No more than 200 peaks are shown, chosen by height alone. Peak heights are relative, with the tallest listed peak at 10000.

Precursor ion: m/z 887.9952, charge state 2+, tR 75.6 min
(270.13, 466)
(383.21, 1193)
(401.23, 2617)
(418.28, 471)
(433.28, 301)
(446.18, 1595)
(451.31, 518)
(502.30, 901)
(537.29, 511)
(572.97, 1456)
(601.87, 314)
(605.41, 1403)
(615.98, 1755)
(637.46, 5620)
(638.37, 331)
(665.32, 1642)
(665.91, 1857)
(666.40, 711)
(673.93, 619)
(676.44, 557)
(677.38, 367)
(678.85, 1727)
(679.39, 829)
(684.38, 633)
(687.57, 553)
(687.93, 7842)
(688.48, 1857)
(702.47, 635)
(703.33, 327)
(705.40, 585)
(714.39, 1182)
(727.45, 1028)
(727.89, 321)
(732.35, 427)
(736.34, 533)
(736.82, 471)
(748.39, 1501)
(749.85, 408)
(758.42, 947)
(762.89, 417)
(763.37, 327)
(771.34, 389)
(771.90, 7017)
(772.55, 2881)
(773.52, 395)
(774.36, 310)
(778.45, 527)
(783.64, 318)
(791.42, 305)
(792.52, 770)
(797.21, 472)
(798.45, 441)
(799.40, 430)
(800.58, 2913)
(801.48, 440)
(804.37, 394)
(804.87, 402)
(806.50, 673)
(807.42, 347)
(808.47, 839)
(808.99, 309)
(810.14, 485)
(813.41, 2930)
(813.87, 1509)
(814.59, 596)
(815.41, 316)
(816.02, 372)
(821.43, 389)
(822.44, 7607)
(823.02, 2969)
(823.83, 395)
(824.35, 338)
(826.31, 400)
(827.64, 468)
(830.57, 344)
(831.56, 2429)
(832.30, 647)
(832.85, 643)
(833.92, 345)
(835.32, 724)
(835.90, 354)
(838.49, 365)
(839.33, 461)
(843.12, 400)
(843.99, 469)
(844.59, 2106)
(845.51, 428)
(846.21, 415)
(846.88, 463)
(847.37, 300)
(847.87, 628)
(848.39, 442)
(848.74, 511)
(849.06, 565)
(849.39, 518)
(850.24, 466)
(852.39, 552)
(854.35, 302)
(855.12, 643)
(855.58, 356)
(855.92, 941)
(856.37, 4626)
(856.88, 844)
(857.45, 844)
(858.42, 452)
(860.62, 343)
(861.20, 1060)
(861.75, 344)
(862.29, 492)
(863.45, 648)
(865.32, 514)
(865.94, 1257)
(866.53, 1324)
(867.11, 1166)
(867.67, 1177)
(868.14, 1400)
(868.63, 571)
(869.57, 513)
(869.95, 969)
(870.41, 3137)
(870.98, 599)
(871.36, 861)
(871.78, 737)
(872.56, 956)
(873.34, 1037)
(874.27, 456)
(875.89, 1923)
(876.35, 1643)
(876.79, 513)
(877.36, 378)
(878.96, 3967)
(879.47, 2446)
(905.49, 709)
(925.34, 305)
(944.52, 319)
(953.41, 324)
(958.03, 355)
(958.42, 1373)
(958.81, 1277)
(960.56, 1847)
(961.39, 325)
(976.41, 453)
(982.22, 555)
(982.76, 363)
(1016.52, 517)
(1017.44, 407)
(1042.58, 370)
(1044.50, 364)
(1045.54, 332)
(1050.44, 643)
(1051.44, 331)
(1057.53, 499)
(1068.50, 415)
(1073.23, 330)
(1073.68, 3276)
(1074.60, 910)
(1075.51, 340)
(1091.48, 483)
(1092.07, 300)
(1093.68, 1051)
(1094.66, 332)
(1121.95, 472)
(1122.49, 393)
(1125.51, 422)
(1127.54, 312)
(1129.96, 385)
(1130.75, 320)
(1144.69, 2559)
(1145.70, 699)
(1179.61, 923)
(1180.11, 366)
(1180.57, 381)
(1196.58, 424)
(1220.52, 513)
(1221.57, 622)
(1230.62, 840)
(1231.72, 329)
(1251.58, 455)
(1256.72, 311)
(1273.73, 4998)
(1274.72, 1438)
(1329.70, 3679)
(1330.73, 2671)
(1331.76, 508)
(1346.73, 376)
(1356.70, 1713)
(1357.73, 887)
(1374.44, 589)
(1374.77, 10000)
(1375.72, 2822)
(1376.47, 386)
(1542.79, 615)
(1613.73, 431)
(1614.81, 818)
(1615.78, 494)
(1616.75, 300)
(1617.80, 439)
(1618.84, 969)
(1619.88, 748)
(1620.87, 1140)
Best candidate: (+304.21)-QRLEEIAETPATI (very strong)
Mods: a TMTpro tag on the N-terminus
Elemental formula: C71[13C]7H132N18[15N]2O26
Calculated monoisotopic mass: 1773.9797 Da
Error: -2.2 ppm
Matched intensity: 36%
Cleavages seen: 8 of 12
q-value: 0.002
From protein: Ras association domain-containing protein 2 (RASSF2, P50749)
Organism: Homo sapiens
Observed mass: 1773.976 Da
Stretches of unproven order: R2-E4, I6-A7, P10-A11
Marked peaks:
m/z 383.21: y(4)-H2O
m/z 401.23: y(4)
m/z 433.28: b(1)
m/z 502.30: y(5)
m/z 572.97: b(7)(2+)
m/z 637.46: b(8)(2+)
m/z 687.93: b(9)(2+)
m/z 771.90: b(11)(2+)
m/z 813.41: b(4)-H2O
m/z 822.44: b(12)(2+)
m/z 831.56: b(4)
m/z 878.96: parent-H2O(2+)
m/z 944.52: y(9)
m/z 960.56: b(5)
m/z 961.39: b(5) 13C
m/z 1073.68: b(6) or y(10)
m/z 1144.69: b(7)
m/z 1145.70: b(7) 13C
m/z 1256.72: b(8)-NH3
m/z 1273.73: b(8)
m/z 1274.72: b(8) 13C
m/z 1356.70: b(9)-H2O
m/z 1374.77: b(9)
m/z 1375.72: b(9) 13C
m/z 1542.79: b(11)

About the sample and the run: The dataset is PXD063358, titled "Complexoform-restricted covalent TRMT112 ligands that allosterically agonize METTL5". This sample is of Homo sapiens origin. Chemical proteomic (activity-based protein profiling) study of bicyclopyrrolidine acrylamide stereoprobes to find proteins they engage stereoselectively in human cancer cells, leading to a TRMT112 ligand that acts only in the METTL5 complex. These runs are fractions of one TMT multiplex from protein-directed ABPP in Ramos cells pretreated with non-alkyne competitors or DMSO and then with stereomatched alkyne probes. Ramos cells treated with competitors (50 µM, 3 h) then alkyne probes (10 µM, 1 h); lysate click-conjugated to biotin-azide, streptavidin-enriched, on-bead trypsin digest, TMT labelled, fractionated; C18 nanoLC, Orbitrap MS3-based TMT quantification. Proteins were cut into peptides with trypsin. Frag. method: CID. The fragment scans are low resolution (about ±0.5 m/z).